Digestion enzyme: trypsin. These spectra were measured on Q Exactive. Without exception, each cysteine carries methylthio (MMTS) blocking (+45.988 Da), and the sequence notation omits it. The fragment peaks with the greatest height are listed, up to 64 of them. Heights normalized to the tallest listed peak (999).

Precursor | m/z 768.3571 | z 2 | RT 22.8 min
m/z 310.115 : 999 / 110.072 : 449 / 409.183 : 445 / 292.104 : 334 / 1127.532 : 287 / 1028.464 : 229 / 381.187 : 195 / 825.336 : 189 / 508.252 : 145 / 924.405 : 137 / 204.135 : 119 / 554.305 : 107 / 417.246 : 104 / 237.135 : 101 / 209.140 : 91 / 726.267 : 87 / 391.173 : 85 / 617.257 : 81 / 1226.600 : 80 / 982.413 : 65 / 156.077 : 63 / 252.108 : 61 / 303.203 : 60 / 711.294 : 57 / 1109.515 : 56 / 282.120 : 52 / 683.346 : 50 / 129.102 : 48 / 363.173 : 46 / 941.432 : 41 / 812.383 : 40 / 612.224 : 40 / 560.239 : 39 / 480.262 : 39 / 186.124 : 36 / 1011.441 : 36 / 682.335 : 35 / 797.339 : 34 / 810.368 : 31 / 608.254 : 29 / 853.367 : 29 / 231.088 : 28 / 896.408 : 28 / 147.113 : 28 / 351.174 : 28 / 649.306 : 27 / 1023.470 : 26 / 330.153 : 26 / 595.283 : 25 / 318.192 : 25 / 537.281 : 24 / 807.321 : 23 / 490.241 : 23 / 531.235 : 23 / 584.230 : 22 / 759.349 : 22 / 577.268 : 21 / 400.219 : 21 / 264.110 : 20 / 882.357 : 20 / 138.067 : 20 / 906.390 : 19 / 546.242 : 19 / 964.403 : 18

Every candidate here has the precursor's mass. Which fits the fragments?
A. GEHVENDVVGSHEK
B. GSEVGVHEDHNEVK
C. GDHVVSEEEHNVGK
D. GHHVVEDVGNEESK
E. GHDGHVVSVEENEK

Option C: GDHVVSEEEHNVGK. b and y ions matched to peaks: 1 for A, 1 for B, 20 for C, 1 for D and 3 for E.

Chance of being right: 99%
Peak assignments: 147.11 = y1 | 204.14 = y2 | 303.20 = y3 | 417.25 = y4 | 554.31 = y5 | 683.35 = y6 | 812.38 = y7 | 941.43 = y8 | 1028.46 = y9 | 1127.53 = y10 | 1226.60 = y11 | 682.34 = y12++ | 310.12 = b3 | 409.18 = b4 | 508.25 = b5 | 595.28 = b6 | 853.37 = b8 | 982.41 = b9 | 560.24 = b10++ | 617.26 = b11++ | 129.10 = y1-H2O | 186.12 = y2-H2O | 400.22 = y4-NH3 | 537.28 = y5-NH3 | 924.41 = y8-NH3 | 1011.44 = y9-NH3 | 1109.52 = y10-H2O | 292.10 = b3-H2O | 391.17 = b4-H2O | 490.24 = b5-H2O | 577.27 = b6-H2O | 964.40 = b9-H2O | 608.25 = b11-H2O++ | 282.12 = a3 | 381.19 = a4 | 759.35 = p-H2O++ | 209.14 = HV-CO internal | 237.14 = HV internal | 252.11 = HN internal | 110.07 = imm. H